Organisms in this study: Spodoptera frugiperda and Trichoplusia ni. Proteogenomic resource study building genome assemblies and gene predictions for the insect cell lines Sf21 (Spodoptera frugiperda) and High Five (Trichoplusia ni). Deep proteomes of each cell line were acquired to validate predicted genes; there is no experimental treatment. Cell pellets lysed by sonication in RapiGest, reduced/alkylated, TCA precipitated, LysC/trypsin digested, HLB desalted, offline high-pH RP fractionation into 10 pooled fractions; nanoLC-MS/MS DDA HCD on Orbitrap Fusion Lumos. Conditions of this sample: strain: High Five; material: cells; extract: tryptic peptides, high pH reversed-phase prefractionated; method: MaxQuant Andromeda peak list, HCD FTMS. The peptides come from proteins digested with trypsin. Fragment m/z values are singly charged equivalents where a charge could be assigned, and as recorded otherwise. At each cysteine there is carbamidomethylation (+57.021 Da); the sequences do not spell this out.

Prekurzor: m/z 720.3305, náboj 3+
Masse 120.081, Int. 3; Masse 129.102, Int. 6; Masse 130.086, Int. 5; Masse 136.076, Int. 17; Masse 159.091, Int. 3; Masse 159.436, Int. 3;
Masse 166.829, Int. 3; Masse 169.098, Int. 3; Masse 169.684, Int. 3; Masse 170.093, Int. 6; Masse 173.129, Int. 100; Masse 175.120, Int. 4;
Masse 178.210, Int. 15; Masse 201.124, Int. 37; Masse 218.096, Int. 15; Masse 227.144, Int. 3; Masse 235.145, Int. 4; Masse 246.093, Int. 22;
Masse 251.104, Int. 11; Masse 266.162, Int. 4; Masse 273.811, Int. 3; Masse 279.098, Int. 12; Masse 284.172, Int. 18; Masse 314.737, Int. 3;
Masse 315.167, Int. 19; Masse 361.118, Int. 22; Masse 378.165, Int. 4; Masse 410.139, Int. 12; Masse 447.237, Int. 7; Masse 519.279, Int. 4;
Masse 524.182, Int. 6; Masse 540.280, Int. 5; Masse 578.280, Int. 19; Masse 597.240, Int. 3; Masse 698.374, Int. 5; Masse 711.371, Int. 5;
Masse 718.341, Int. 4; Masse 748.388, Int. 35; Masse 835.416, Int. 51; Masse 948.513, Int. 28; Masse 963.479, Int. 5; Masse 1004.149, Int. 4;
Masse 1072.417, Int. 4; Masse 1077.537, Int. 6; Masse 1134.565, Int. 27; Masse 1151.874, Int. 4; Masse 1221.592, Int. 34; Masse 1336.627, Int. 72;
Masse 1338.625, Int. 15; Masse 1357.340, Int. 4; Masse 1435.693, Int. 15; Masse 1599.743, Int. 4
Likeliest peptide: TVNMDYVDSGELSGLMYHK [99%]
Molecular formula: C93H143N23O32S2
Theoretical neutral mass: 2157.9711 Da
Precursor error: -0.7 ppm
Matched intensity: 84%
Protein match: Protein peste-like isoform X1 (LOC113497454, A0A7E5VWV3)
Species: Trichoplusia ni
Order not shown by the fragments: T1-V2, M4-Y6, G14-L15, H18-K19
Annotated peaks:
- 129.102: y1-H2O
- 130.086: y1-NH3
- 136.076: immonium Y
- 173.129: a2
- 201.124: b2
- 218.096: internal NM-CO
- 246.093: internal NM
- 251.104: internal DY-CO
- 266.162: y2-H2O
- 279.098: internal DY
- 284.172: y2
- 315.167: b3
- 361.118: internal NMD
- 378.165: internal DYV
- 410.139: internal MDY
- 447.237: y3
- 524.182: internal NMDY
- 578.280: y4
- 718.341: y13 2+
- 748.388: y6
- 835.416: y7
- 948.513: y8
- 1077.537: y9
- 1134.565: y10
- 1221.592: y11
- 1336.627: y12
- 1435.693: y13